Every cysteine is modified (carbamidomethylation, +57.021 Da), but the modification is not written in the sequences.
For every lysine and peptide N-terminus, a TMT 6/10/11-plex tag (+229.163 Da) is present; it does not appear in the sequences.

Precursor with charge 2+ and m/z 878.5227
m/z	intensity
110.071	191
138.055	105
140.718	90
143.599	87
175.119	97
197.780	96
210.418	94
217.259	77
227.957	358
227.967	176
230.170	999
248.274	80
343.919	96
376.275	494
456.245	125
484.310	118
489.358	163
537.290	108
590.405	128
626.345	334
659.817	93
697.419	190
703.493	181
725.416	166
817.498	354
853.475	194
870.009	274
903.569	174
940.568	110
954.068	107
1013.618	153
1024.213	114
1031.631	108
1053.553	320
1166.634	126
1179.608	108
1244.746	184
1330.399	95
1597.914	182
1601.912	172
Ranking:
- GPQNVQAELTLK [almost certain, 99%]
Mods: only the fixed ones
Share of listed intensity explained: 58%
Cleavages seen: 8 of 11
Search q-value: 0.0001
Protein match: Phosphoribosylformylglycinamidine synthase (Pfas, P35421)
Taxon: Drosophila melanogaster
Labelled peaks: 230.170 = intact tag, 376.275 = y1, 484.310 = a3, 489.358 = y2, 590.405 = y3, 626.345 = b4, 697.419 = a5, 703.493 = y4, 725.416 = b5, 853.475 = b6, 870.009 = precursor-NH3++, 903.569 = y6, 1013.618 = y7-H2O, 1031.631 = y7, 1053.553 = b8, 1166.634 = b9, 1244.746 = y9

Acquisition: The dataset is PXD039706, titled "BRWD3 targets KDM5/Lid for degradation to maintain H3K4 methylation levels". The biological source of the sample is Drosophila melanogaster. Conditions of this sample: material: embryos; time: 18-24 h after egg laying; extract: anti-HA immunoprecipitation; mixed conditions: BRWD3-HA IP and Oregon-R control IP, 3 replicates each. Digestion enzyme: trypsin. Fragment spectra were generated by HCD and measured on Orbitrap Fusion.